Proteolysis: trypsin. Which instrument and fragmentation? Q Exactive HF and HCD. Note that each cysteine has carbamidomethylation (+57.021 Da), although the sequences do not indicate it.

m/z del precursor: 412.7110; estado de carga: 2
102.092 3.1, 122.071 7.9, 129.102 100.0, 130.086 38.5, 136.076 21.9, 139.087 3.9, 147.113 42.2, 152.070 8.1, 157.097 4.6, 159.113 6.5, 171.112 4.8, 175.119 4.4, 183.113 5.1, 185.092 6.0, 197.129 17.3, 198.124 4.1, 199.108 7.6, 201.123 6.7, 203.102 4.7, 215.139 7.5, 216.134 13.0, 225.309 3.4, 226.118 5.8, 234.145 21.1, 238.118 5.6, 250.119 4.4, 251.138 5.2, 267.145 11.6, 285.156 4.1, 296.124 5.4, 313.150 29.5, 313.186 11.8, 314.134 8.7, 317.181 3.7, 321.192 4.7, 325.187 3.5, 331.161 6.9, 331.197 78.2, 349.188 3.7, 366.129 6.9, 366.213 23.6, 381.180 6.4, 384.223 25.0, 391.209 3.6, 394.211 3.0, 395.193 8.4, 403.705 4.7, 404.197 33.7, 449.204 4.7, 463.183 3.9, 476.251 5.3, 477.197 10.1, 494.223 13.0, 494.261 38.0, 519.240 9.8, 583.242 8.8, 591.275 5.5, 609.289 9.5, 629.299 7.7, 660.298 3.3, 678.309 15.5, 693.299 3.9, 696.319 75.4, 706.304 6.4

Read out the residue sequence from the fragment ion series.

For the precursor at m/z 412.7110 in charge state 2+, the neutral mass is 823.407 Da.

We read the y series from the C-terminus, starting from water plus a proton (19.018):
y1 147.113: +128.095 = K
y2 234.145: +87.032 = S
y3 331.197: +97.052 = P
y4 494.261: +163.064 = Y
y5 609.289: +115.028 = D
y6 696.319: +87.030 = S
The gap from the last y ion to the whole peptide (MH+) is 128.10, which corresponds to K

Starting from a proton (1.007), the b series reads from the N-terminus:
b2 216.134: +215.127 = a gap that could be K + S
b3 331.161: +115.027 = D
b4 494.223: +163.062 = Y
b5 591.275: +97.052 = P
b6 678.309: +87.034 = S
Step from the last b ion to MH+ less water: 128.10 = K

The peptide matched here is KSDYPSK; its mass is calculated as 823.408 Da.

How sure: confident, 99%
What each peak is:
- 129.102: y1-H2O
- 331.197: y3
- 696.319: y6
- 147.113: y1
- 130.086: y1-NH3
- 494.261: y4
- 404.197: prec-NH3++
- 313.150: b3-H2O
- 136.076: immonium Y
- 234.145: y2
- 678.309: b6
- 216.134: b2
- 494.223: b4
- 313.186: y3-H2O
- 477.197: b4-NH3
- 609.289: y5
- 314.134: b3-NH3
- 199.108: b2-NH3
- 331.161: b3
- 366.129: internal SDY
- 185.092: internal PS
- 591.275: b5
- 476.251: y4-H2O
- 403.705: prec-H2O++
- 157.097: internal PS-CO
- 198.124: b2-H2O
- 463.183: internal SDYP
- 660.298: b6-H2O